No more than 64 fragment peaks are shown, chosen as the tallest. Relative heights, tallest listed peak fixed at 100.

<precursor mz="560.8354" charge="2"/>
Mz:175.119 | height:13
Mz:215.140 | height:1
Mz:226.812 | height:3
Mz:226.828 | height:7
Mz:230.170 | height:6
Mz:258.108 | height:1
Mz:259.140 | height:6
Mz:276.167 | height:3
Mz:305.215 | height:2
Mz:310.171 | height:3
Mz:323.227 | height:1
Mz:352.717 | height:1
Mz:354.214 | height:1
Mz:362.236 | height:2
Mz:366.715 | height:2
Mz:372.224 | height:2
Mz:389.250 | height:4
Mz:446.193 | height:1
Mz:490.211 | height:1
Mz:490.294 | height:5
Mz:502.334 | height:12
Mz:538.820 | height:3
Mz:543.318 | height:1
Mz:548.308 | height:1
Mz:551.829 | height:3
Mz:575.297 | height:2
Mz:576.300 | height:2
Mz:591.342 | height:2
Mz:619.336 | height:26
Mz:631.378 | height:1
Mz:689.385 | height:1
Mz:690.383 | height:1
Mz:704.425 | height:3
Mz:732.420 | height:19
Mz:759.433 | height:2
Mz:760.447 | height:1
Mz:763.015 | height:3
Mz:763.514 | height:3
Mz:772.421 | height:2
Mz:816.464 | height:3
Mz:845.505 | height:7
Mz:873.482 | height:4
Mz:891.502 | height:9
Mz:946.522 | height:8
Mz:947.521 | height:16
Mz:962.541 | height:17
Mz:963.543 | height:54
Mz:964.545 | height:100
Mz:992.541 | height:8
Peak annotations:
y_1 +R	175.119
y_2 +T	276.167
y_3 +L	389.250
y_4 +I	502.334
y_5 +E	631.378
y_6 +Q	759.433
b_1 +[TMTpro]-G	362.236
b_2 +Q	490.294
b_3 +E	619.336
b_4 +I	732.420
b_5 +L	845.505
y_2-17	259.140
y_3-17	372.224
a_3	591.342
a_4	704.425
prec-18(2+)	551.829
intact tag	305.215
Peptide call: [TMTpro]-GQEILTR 95%
Mods: a TMTpro tag on the N-terminus
Elemental formula: C42[13C]7H86N12[15N]2O15
Theoretical neutral mass: 1119.6573 Da
Precursor error: -0.9 ppm
Cleavages seen: 6 of 6
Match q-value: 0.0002
Observed mass: 1119.656 Da
Residues the ladder does not order: none

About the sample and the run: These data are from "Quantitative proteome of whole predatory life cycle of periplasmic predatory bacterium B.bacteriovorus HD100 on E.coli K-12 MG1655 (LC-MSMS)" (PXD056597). Taxonomy: Bdellovibrio bacteriovorus HD100. Sample details: strain: HD100 and K-12 MG1655; material: cell pellet; genotype: wild type; medium: Ca/HEPES buffer. Enzyme used for proteolysis: trypsin. The instrument in this experiment was Orbitrap Fusion Lumos.